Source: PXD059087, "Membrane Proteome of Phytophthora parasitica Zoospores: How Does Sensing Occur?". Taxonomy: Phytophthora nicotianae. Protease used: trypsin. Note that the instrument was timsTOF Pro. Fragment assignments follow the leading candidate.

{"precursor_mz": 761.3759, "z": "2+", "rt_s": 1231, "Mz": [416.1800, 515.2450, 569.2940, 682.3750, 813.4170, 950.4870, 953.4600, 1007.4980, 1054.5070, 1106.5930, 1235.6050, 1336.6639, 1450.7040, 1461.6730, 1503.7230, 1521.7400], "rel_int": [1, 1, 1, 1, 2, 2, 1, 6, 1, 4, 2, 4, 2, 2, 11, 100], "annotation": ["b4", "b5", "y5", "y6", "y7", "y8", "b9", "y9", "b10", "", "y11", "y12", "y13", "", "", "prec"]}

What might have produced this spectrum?
#1 ANTEVGHMLTFSSK (confidence 99%)

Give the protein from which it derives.
Calcium-transporting ATPase (AM587_10007130, A0A0W8DZR8), residues 511 to 524; the same sequence is also encoded elsewhere (other genes: 2).

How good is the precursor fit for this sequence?
Error in ppm: +5.2 (calculated m/z 761.3719).

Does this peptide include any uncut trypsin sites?
No site was missed.

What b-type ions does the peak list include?
b4, b5, b9 and b10.